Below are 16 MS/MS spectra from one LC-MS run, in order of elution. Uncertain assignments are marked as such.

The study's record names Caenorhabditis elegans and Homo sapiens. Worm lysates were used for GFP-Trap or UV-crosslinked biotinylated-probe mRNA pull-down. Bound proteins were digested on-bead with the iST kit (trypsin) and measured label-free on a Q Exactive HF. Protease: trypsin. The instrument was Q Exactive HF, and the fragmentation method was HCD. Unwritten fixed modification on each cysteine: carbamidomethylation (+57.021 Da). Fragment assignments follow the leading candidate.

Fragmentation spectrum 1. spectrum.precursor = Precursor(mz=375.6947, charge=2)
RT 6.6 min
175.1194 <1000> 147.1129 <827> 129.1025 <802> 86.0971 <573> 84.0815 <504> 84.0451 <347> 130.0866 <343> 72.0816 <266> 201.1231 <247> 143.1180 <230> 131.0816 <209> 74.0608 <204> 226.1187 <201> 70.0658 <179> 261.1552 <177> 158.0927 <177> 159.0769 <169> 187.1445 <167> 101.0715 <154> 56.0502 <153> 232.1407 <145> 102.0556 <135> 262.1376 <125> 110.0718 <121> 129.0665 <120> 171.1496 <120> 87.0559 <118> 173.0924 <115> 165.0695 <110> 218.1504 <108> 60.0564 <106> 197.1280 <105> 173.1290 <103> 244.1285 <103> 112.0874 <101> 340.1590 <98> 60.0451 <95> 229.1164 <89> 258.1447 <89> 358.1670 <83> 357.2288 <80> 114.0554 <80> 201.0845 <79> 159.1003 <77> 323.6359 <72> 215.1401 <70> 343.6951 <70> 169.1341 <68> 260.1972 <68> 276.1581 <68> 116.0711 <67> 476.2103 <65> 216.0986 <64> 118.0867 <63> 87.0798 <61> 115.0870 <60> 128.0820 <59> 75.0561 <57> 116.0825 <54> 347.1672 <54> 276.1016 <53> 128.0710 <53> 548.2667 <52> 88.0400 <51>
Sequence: unidentified

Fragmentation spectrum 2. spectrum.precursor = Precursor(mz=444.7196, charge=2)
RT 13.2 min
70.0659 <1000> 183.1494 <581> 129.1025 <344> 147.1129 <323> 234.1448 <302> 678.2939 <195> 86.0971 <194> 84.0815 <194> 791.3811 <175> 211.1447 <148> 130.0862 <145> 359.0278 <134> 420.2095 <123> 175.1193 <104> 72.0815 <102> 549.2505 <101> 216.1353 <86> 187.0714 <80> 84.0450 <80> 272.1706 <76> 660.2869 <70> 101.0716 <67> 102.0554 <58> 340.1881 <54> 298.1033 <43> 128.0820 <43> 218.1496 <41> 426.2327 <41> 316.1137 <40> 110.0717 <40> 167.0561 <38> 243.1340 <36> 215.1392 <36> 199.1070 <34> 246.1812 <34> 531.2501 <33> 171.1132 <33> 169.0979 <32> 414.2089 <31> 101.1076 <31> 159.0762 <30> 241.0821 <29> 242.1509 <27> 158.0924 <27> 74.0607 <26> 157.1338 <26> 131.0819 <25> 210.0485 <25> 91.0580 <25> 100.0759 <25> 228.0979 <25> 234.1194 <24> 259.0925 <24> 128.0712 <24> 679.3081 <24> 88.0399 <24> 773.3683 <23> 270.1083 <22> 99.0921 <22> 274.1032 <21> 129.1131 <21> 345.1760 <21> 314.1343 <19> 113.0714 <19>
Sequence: no peptide assigned

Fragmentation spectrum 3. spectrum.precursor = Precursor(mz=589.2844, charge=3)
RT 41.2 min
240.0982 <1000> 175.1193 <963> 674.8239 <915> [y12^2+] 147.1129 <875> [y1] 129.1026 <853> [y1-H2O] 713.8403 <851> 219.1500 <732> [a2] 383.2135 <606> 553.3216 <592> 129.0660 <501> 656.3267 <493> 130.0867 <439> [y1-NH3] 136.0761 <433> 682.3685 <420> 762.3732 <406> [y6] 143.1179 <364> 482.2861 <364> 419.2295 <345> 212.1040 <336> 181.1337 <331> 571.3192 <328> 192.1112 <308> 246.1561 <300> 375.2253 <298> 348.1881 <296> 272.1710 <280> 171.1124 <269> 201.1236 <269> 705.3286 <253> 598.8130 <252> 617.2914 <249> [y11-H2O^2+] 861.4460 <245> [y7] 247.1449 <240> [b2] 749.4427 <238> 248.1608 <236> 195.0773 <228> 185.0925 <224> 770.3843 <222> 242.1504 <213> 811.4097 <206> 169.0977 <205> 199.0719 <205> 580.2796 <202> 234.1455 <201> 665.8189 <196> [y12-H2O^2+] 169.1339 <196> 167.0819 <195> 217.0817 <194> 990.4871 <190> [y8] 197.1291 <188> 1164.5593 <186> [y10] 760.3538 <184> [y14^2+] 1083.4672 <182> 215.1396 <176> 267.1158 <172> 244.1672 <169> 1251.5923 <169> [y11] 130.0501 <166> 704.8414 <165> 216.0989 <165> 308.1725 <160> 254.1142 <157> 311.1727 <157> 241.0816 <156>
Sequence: VFGNPSSSEVSENREK (0.99)
Bonds covered: 8 of 15; Protein match: Aminomethyltransferase folate-binding domain-containing protein (CELE_F39H2.3, G5EE11)

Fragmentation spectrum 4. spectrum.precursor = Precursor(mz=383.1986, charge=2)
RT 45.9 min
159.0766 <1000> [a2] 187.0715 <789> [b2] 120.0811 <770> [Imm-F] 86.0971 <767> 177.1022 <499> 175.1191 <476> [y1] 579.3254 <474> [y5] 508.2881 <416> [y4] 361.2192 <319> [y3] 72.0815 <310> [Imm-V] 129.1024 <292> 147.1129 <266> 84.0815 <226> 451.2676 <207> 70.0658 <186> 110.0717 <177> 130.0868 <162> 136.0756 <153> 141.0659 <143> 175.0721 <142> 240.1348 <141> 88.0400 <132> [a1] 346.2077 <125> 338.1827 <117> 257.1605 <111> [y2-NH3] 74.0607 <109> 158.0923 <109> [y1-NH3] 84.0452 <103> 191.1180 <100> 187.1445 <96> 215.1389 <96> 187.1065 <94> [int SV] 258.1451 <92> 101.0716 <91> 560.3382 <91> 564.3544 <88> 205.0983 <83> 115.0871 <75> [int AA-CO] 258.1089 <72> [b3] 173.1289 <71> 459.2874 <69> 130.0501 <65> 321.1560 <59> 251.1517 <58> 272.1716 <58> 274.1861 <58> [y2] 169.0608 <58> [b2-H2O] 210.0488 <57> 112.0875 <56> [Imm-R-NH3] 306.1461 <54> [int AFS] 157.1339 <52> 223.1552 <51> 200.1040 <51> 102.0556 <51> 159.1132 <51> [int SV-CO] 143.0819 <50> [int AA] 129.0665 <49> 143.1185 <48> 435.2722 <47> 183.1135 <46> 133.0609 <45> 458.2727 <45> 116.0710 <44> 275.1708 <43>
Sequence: DAAFSVR (0.80); alternatively other (0.20)

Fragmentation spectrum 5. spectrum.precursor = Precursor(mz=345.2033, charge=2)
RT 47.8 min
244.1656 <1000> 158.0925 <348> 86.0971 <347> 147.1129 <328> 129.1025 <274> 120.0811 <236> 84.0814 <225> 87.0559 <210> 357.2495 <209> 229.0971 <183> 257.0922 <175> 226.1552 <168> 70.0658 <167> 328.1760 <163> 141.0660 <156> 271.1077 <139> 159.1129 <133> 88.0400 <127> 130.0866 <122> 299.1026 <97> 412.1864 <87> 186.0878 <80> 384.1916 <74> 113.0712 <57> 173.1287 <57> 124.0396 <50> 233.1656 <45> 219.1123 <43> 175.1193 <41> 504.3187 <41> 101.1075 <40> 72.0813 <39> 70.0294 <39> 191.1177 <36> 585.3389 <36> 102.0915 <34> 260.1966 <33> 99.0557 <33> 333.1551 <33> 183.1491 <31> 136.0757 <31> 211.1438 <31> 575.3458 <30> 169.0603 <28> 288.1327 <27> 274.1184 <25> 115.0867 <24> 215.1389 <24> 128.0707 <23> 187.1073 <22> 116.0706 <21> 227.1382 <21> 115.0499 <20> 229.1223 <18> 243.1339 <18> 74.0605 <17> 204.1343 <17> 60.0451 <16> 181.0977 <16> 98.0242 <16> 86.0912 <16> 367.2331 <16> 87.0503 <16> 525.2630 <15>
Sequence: unknown

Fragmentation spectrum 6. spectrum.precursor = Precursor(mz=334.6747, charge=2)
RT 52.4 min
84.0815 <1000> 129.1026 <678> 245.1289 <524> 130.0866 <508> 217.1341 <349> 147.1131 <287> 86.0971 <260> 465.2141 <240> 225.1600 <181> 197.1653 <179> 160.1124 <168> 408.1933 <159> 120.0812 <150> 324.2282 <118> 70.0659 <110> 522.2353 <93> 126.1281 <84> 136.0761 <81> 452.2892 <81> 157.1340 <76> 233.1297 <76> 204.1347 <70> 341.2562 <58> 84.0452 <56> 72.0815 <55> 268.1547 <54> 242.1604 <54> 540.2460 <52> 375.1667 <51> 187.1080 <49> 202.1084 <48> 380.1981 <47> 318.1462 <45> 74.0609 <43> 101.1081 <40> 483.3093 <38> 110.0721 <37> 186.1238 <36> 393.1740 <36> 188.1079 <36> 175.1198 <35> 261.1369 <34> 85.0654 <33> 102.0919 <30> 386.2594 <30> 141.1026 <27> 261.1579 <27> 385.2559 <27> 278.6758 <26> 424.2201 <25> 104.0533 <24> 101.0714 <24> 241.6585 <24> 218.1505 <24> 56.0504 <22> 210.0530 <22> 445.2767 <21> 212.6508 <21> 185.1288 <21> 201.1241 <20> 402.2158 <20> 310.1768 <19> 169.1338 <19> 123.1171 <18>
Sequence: unknown

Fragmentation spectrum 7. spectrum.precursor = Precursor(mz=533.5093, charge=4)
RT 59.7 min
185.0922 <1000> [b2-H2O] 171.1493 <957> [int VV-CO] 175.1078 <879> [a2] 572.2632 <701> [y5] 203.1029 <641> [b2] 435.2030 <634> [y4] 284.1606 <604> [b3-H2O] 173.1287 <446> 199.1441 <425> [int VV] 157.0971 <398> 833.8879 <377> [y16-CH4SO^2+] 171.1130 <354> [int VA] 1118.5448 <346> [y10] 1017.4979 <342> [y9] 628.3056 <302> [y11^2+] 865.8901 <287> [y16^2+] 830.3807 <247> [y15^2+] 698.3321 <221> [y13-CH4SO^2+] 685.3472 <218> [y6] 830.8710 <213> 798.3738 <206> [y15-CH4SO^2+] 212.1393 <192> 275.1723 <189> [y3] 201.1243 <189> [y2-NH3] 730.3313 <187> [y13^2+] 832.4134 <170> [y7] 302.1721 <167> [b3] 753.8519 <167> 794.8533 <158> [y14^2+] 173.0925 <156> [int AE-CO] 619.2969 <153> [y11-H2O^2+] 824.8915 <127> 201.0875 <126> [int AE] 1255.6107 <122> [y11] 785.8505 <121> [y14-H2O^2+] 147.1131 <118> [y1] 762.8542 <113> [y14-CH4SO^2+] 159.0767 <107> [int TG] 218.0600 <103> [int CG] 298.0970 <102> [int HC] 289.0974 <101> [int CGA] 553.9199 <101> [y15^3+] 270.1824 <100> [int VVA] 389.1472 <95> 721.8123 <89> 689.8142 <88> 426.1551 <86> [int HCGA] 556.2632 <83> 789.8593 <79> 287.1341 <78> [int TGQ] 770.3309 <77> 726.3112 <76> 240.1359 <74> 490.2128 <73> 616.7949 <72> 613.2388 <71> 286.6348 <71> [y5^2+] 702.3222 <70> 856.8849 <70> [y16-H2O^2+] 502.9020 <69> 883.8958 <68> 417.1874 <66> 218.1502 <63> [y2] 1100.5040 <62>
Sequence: TTVVAAEGM(ox)HTGQFIHCGAK (0.99)
Bonds covered: 16 of 19; Protein match: Large ribosomal subunit protein uL2 (rpl-8, Q9XVF7)

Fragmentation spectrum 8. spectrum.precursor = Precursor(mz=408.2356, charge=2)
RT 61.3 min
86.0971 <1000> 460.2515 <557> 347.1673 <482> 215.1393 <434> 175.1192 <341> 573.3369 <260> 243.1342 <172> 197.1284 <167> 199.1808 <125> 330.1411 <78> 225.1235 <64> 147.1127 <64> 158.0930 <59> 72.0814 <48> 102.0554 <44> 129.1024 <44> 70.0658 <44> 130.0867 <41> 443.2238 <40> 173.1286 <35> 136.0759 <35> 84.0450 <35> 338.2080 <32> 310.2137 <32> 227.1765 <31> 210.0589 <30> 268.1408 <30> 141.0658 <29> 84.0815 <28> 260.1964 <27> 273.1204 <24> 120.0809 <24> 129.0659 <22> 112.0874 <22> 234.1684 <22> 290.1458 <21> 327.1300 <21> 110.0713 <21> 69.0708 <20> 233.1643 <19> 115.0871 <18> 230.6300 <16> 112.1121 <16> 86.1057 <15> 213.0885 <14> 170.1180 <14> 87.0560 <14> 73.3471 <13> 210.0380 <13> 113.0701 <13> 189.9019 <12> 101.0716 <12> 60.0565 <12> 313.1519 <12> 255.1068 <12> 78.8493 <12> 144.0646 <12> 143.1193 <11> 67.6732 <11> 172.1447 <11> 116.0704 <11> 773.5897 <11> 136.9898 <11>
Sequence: unidentified

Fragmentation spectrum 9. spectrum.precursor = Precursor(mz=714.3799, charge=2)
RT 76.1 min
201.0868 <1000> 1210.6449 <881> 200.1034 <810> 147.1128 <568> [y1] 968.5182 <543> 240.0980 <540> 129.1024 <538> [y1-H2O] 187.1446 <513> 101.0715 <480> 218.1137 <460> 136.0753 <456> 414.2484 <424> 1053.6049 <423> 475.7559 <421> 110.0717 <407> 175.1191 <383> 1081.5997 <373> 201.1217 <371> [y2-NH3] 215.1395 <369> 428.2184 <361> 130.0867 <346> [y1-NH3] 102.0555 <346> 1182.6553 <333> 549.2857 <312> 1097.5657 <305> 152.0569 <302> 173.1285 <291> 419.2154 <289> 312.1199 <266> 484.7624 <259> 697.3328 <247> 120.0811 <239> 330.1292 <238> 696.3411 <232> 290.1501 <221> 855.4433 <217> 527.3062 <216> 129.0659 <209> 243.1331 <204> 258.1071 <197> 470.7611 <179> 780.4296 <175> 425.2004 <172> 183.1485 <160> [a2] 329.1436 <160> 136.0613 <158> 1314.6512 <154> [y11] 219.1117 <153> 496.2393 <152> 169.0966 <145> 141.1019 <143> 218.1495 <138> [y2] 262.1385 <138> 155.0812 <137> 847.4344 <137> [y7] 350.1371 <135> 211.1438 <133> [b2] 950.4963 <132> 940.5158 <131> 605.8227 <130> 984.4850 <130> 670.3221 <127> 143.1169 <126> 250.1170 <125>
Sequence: IPPCISNWKNAK (0.75); alternatively other (0.25)

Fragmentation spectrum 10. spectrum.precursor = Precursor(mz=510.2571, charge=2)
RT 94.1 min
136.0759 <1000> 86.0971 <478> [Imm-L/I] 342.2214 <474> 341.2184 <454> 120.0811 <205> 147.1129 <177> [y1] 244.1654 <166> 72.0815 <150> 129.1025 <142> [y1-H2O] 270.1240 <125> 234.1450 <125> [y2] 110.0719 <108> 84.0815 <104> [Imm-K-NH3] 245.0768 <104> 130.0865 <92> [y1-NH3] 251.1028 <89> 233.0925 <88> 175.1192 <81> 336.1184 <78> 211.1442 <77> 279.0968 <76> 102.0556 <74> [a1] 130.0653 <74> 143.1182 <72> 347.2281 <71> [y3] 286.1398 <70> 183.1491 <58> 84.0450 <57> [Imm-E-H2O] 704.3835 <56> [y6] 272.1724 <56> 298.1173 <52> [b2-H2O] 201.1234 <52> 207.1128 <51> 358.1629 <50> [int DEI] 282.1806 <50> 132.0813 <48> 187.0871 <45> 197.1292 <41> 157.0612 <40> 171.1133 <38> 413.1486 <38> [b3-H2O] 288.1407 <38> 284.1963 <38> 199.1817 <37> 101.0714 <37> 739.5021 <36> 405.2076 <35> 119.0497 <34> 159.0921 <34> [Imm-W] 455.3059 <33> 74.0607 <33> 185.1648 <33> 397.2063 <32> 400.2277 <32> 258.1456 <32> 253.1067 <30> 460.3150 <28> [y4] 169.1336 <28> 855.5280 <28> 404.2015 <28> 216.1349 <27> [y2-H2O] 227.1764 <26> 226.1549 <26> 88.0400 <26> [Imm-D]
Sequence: EWDEILSK (0.90)
Bonds covered: 5 of 7; Protein match: glucuronosyltransferase (ugt-45, Q965X5)

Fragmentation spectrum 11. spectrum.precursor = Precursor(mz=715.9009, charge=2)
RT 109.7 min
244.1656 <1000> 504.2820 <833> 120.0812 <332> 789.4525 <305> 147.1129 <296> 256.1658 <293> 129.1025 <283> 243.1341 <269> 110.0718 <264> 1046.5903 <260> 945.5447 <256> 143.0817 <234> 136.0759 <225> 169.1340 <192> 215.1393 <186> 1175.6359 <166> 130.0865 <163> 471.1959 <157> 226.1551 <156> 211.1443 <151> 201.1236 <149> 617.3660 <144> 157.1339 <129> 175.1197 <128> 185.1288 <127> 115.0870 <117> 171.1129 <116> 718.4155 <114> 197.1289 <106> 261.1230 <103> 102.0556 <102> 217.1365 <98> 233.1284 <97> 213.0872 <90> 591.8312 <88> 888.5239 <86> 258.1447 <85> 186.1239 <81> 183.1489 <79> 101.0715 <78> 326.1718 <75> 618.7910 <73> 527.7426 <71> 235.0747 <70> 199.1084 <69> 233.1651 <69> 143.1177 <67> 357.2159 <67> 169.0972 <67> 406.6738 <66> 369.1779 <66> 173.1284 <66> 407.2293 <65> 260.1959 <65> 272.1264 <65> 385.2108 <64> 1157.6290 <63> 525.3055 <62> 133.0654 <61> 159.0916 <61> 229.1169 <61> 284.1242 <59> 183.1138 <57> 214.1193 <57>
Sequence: not identified

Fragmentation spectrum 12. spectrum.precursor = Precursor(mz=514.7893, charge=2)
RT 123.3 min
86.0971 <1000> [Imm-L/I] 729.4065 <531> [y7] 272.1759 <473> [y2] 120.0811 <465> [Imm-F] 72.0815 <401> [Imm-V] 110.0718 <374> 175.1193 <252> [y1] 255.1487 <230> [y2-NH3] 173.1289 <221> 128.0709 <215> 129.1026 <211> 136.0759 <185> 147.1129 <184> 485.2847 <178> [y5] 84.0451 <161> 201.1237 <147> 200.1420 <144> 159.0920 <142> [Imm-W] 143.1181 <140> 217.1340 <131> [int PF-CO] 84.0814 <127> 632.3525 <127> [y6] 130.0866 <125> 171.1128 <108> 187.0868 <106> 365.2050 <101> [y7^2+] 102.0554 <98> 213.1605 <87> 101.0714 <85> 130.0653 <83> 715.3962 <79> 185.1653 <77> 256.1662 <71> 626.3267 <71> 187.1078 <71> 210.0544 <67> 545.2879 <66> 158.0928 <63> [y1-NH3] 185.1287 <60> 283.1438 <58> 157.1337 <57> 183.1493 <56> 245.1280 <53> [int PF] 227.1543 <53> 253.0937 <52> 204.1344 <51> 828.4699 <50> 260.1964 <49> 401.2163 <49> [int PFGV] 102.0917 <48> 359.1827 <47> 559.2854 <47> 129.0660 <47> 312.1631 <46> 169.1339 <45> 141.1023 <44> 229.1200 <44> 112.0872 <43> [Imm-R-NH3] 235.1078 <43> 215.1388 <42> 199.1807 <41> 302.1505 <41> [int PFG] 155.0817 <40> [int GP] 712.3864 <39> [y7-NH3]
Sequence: WIPFGVGPR (0.85); alternatively other (0.15)
Bonds covered: 5 of 8

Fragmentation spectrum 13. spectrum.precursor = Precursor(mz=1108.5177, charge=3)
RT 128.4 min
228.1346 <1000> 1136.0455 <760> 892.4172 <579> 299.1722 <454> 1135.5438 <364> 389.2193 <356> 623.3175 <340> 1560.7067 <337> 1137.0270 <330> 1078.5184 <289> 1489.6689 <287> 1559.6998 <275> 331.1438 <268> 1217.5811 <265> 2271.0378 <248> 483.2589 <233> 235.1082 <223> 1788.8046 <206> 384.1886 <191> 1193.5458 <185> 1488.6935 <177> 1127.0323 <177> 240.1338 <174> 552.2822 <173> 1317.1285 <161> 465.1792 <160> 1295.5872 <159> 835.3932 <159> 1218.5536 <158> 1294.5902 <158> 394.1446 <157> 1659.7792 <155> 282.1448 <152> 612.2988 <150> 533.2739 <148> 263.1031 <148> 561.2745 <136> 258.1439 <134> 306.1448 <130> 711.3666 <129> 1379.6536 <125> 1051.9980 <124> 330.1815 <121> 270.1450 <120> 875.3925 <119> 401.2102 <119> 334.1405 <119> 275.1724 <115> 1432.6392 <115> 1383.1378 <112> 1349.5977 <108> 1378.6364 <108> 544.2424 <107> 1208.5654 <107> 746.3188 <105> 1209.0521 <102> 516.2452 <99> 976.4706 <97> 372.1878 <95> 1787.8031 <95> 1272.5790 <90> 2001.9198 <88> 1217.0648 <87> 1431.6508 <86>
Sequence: no peptide assigned

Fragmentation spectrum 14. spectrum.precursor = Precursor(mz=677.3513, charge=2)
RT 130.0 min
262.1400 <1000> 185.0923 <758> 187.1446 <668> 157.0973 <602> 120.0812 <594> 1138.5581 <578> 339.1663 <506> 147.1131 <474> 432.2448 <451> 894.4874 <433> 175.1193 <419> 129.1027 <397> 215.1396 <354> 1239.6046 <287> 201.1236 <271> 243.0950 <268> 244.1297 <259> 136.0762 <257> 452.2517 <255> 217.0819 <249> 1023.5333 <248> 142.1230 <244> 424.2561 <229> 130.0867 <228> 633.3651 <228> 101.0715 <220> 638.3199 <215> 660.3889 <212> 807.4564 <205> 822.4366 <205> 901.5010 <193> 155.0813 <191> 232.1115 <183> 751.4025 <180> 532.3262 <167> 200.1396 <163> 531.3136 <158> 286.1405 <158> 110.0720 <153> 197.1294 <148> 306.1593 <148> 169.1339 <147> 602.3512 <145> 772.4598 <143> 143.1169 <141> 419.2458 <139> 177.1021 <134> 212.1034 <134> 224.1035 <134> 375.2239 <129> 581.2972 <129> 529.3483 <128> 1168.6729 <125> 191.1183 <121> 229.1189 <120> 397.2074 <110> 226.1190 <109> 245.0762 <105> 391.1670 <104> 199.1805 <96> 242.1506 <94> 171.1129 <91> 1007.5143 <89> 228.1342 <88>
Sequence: unknown

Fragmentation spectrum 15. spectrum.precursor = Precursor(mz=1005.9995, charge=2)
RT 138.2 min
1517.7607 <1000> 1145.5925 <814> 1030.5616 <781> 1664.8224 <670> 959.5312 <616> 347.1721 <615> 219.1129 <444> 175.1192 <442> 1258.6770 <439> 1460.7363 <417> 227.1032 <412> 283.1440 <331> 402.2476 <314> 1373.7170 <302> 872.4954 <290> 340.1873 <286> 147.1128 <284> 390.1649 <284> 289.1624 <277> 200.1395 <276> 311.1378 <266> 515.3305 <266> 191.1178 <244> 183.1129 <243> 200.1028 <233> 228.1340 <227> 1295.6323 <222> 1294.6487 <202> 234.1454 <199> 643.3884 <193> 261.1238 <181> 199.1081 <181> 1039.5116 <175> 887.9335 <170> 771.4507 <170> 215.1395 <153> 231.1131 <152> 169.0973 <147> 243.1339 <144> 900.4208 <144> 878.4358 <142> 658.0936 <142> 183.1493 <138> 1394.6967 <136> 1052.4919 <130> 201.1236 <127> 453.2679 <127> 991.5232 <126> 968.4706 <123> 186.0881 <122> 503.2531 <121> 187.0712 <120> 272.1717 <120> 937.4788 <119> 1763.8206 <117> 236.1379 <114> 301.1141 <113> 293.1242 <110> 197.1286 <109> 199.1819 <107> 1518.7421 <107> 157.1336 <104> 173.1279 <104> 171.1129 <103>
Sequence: none found

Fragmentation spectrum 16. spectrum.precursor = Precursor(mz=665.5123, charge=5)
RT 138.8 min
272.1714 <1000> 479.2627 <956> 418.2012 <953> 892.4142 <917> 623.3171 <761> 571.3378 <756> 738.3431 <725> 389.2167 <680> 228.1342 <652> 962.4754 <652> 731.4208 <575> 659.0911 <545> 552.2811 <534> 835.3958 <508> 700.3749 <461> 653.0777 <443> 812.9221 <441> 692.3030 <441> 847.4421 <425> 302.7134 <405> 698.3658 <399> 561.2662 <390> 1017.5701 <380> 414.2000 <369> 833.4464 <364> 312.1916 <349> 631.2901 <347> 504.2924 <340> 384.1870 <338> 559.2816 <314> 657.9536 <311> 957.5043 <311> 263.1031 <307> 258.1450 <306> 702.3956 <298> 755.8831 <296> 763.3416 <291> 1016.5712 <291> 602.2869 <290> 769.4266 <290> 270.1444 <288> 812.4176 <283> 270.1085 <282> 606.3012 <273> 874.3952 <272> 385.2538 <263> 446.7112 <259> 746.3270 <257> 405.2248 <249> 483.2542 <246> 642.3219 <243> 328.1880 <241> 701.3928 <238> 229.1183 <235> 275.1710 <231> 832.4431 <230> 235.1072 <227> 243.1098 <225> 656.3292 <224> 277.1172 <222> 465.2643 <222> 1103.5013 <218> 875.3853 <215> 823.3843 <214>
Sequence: unidentified